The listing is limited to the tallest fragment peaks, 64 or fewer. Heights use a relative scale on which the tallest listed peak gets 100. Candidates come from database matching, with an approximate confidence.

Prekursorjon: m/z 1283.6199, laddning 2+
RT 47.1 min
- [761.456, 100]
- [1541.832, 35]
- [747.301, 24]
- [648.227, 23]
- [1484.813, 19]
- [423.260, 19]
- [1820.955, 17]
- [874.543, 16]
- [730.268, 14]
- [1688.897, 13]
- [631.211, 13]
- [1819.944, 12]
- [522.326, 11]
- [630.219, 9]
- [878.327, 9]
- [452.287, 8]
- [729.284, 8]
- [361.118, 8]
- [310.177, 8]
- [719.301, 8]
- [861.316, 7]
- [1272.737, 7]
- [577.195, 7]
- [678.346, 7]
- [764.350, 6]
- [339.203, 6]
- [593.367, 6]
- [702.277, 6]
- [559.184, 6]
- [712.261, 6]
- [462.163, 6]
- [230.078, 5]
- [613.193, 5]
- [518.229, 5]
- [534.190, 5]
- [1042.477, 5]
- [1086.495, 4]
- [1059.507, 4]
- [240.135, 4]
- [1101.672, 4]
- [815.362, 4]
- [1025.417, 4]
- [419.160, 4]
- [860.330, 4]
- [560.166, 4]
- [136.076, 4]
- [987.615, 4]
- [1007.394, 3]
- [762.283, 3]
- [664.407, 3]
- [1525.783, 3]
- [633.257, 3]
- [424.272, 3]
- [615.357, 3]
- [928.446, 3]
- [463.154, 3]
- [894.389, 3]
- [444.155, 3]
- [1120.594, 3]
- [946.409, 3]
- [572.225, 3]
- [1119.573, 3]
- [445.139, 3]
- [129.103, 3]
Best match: NDMTDAVMFGPDGNNLLPAAVLYK
Assignment confidence: high
PTMs: none; Theoretical neutral mass: 2565.2243 Da; Mass error: +0.4 ppm; Protein match: Nicotinamide mononucleotide adenylyltransferase (Celly_2735, F0RAI9); Species: Cellulophaga lytica; Order not shown by the fragments: N1-D2, P11-D12, G13-N14, Y23-K24
Matched peaks: [(310.177, "y2"), (423.260, "y3"), (522.326, "y4"), (593.367, "y5"), (664.407, "y6"), (761.456, "y7"), (874.543, "y8"), (987.615, "y9"), (1101.672, "y10"), (1272.737, "y12"), (1484.813, "y14"), (1541.832, "y15"), (1688.897, "y16"), (1819.944, "y17"), (230.078, "b2"), (361.118, "b3"), (462.163, "b4"), (577.195, "b5"), (648.227, "b6"), (747.301, "b7"), (878.327, "b8"), (1025.417, "b9"), (129.103, "y1-H2O"), (444.155, "b4-H2O"), (445.139, "b4-NH3"), (559.184, "b5-H2O"), (560.166, "b5-NH3"), (630.219, "b6-H2O"), (631.211, "b6-NH3"), (729.284, "b7-H2O"), (730.268, "b7-NH3"), (860.330, "b8-H2O"), (861.316, "b8-NH3"), (1007.394, "b9-H2O"), (719.301, "a7"), (240.135, "int PAA"), (339.203, "int PAAV"), (419.160, "int MTDA"), (452.287, "int PAAVL"), (463.154, "int DMTD"), (136.076, "immonium Y"), (1820.955, "y17 isotope")]

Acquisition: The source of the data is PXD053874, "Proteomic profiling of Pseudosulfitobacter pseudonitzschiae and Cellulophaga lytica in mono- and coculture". The study covers Cellulophaga lytica and Pseudosulfitobacter pseudonitzschiae. Experimental condition: material: cells from agar colonies; medium: RMAR agar (1.2% agar). The protease used was trypsin. Instrument: Orbitrap Exploris 480; fragmentation: HCD.